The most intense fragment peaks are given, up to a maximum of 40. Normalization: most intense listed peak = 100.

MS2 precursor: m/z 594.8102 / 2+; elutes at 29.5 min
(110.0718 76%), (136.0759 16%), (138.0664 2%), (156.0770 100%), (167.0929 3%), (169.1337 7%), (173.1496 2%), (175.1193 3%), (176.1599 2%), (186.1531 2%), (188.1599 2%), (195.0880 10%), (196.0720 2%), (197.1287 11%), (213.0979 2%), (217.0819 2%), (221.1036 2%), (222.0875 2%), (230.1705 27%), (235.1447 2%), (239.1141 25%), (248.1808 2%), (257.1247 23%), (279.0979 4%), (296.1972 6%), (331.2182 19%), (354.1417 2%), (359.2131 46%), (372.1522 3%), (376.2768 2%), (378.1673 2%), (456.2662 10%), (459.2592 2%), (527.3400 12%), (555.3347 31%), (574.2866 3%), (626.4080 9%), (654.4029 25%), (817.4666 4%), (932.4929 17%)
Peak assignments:
110.0718  H immonium
136.0759  Y immonium
138.0664  y1-H2O+
156.0770  y1+
169.1337  int. PV-CO
197.1287  int. PV
217.0819  int. DT
230.1705  intact tag
239.1141  y2-H2O+
257.1247  y2+
279.0979  int. YD
296.1972  int. PVV
331.2182  a1+
354.1417  y3-H2O+
359.2131  b1+
372.1522  y3+
378.1673  int. VYD
456.2662  b2+
459.2592  int. PVVY
527.3400  a3+
555.3347  b3+
574.2866  int. PVVYD
626.4080  a4+
654.4029  b4+
817.4666  b5+
932.4929  b6+
Best hit: [+229.1629]-EPVVYDTH, probability 0.99
Elemental formula: C51[13C]4H82N11[15N]O17 | Monoisotopic mass: 1187.6025 Da | Error: +2.8 ppm | Explained intensity: 93% | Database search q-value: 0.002 | Organism: Mus musculus | Neutral mass: 1187.606 Da | Residues whose order the peaks leave open: none

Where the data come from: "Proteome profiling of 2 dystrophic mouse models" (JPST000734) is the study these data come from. Sampled organism(s): Mus musculus. Sample conditions: strain: C57BL/6 background; material: tibialis anterior muscle; health: mixed: healthy and Duchenne muscular dystrophy models; multiplexed genotypes: wild type, mdx, mdx52 (3 mice each); fraction: IEF fraction 29. Proteins were digested with trypsin. The fragmentation method was HCD, and the measurements were made on Q Exactive.